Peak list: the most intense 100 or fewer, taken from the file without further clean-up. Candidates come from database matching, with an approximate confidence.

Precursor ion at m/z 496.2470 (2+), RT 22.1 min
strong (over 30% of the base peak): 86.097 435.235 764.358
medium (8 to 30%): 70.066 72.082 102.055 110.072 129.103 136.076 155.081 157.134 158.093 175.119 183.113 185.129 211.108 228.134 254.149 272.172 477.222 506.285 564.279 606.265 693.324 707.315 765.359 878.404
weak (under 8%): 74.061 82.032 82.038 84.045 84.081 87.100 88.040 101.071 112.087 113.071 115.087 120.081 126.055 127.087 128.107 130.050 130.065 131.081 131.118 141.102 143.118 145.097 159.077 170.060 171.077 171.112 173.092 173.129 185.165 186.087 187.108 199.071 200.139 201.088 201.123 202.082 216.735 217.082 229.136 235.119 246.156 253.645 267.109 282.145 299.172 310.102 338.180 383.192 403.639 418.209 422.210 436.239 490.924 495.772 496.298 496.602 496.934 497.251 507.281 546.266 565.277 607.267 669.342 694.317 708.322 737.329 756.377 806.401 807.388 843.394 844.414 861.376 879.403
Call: LNAEEPYR (99%)
PTMs: none | Theoretical neutral mass: 990.4771 Da | Mass error: +2.4 ppm | Explained intensity: 53% | Bonds covered: 7 of 7 | Protein's organism: Frankia alni | Stretches of unproven order: none
What each peak is:
- 86.097: imm. L/I
- 764.358: y6
- 435.235: y3
- 228.134: b2
- 175.119: y1
- 564.279: y4
- 102.055: imm. E
- 136.076: imm. Y
- 693.324: y5
- 70.066: imm. P
- 878.404: y7
- 211.108: b2-NH3
- 158.093: y1-NH3
- 765.359: y6 isotope
- 418.209: y3-NH3
- 299.172: b3
- 200.139: a2
- 84.045: imm. E-H2O
- 879.403: y7 isotope
- 186.087: internal-NA
- 546.266: y4-H2O
- 338.180: y2
- 87.100: imm. L/I isotope
- 565.277: y4 isotope
- 282.145: b3-NH3
- 861.376: y7-NH3
- 173.092: internal-AE-CO
- 436.239: y3 isotope
- 229.136: b2 isotope
- 112.087: imm. R-NH3
- 201.088: internal-AE

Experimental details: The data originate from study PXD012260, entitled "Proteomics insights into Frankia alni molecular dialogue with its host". The material is from Frankia alni ACN14a. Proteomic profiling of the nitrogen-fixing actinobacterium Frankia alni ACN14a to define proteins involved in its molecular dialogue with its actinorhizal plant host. Sample details: strain: ACN14a. Proteins were proteolysed with trypsin. MS used: Q Exactive.